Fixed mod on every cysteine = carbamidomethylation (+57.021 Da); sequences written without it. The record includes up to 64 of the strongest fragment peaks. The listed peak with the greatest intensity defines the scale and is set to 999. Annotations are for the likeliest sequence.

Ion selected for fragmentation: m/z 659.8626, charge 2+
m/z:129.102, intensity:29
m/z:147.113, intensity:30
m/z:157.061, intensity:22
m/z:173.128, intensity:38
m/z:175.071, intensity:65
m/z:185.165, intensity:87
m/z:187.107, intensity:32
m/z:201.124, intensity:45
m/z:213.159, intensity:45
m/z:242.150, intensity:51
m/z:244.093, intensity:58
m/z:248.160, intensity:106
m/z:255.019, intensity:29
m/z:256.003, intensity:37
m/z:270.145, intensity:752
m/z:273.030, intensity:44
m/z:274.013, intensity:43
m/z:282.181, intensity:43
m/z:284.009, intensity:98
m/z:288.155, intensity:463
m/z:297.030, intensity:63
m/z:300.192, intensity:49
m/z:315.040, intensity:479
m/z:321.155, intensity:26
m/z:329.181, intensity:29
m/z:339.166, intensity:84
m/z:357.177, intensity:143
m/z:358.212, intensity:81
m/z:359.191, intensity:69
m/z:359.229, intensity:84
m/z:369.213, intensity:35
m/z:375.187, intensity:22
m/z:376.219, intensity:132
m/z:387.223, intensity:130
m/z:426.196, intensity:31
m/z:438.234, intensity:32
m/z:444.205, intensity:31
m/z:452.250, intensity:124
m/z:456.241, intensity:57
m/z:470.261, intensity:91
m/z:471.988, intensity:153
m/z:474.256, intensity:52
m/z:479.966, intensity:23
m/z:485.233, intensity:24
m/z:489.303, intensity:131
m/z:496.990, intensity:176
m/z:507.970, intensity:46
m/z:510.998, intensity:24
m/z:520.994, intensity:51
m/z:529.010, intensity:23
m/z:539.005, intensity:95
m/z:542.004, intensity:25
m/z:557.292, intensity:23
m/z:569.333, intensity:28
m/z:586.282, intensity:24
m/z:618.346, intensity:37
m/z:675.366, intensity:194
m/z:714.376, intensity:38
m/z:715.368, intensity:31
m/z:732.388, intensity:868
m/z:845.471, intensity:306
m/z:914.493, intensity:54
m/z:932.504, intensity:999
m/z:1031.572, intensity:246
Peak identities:
* 147.113 = y1
* 248.160 = y2
* 376.219 = y3
* 489.303 = y4
* 618.346 = y5
* 675.366 = y6
* 732.388 = y7
* 845.471 = y8
* 932.504 = y9
* 1031.572 = y10
* 175.071 = b2
* 288.155 = b3
* 387.223 = b4
* 474.256 = b5
* 129.102 = y1-H2O
* 358.212 = y3-H2O
* 359.191 = y3-NH3
* 329.181 = y6-H2O^2
* 714.376 = y7-H2O
* 715.368 = y7-NH3
* 914.493 = y9-H2O
* 157.061 = b2-H2O
* 270.145 = b3-H2O
* 369.213 = b4-H2O
* 456.241 = b5-H2O
* 569.333 = b6-H2O
* 359.229 = a4
* 173.128 = SL-CO internal
* 185.165 = LV-CO internal
* 187.107 = VS internal
* 201.124 = SL internal
* 213.159 = LV internal
* 242.150 = IQ internal
* 244.093 = GGE internal
* 282.181 = SLV-H2O internal
* 300.192 = SLV internal
* 357.177 = LGGE internal
Peptide matches: {"SSLVSLGGEIQTK": "99%"}
Precursor mass error: -2.5 ppm
Explained intensity: 75%
Bonds covered: 11 of 12
Source protein: Zinc finger protein with KRAB and SCAN domains 4 (ZKSCAN4, Q969J2)
Stretches of unproven order: none

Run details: The sample material stems from Homo sapiens. Fragmentation mode: HCD.